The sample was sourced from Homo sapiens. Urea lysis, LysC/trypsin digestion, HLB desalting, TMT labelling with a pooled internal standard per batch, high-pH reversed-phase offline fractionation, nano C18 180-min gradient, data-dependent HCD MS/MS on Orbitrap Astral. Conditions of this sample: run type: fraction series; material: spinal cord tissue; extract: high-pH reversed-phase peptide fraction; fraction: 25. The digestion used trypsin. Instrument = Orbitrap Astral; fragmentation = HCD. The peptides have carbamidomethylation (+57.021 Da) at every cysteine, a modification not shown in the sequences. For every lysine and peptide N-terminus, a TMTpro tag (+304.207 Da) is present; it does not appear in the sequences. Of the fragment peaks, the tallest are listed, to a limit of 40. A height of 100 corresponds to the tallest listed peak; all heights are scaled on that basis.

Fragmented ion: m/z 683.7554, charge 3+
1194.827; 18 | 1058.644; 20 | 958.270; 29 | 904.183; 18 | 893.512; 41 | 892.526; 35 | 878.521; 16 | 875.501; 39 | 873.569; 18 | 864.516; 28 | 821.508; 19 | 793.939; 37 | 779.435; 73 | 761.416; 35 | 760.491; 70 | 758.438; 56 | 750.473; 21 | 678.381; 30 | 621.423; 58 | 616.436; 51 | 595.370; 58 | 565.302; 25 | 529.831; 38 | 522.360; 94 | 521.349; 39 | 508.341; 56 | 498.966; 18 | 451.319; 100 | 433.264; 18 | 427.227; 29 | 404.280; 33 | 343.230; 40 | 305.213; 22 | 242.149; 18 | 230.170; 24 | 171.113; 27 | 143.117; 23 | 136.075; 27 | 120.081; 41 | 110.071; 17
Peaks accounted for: 451.319 is y1+ +K, 522.360 is y2+ +A, 621.423 is y3+ +V, 750.473 is y4+ +E, 821.508 is y5+ +A, 878.521 is y6+ +G, 404.280 is b1+ +V, 616.436 is b3+ +LV, 760.491 is b5+ +SG, 873.569 is b6+ +L, 1058.644 is b8+ +QG, 758.438 is y13-NH3++, 242.149 is int LGA, 305.213 is intact tag
Potential peptides:
#1 VLVSGLQGLGAEVAK [confident]
Theoretical neutral mass: 2048.2491 Da | Intensity explained: 41% | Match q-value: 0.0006 | From protein: Ubiquitin-like modifier-activating enzyme 7 (UBA7, P41226) | Organism: Homo sapiens | Neutral mass: 2048.244 Da | Order not shown by the fragments: L2-V3, S4-G5, Q7-G8